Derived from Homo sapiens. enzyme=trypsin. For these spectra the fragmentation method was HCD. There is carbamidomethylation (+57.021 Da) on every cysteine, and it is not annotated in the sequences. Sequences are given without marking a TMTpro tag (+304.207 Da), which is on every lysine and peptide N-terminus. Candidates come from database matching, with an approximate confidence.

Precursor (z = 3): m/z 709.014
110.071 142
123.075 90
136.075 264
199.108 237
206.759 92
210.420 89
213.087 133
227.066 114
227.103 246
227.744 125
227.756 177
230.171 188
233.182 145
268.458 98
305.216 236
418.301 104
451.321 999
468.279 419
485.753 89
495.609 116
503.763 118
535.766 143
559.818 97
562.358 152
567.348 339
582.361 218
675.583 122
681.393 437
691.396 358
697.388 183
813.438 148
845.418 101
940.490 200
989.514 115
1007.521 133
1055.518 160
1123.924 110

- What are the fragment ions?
  y(1) = 451.321, y(2) = 582.361, y(3) = 697.388, y(6)(2+) = 535.766, b(1) = 468.279, b(2) = 567.348, b(3) = 681.393, b(5) = 940.490, b(6) = 1055.518, y(6)-CH4SO(2+) = 503.763, PE-CO internal = 199.108, DP internal = 213.087, PE internal = 227.103, immonium Y = 136.075, intact tag = 305.216

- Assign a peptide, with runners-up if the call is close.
  YVNMQDPEM(+15.99)DMK
Chance of being right: 99%

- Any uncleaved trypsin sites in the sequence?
  Missed sites: 0.

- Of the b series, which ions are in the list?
  b1, b2, b3, b5 and b6.

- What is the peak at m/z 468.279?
  The ion b(1) gives the peak at m/z 468.279; it corresponds to the first residue (Y), charge 1+.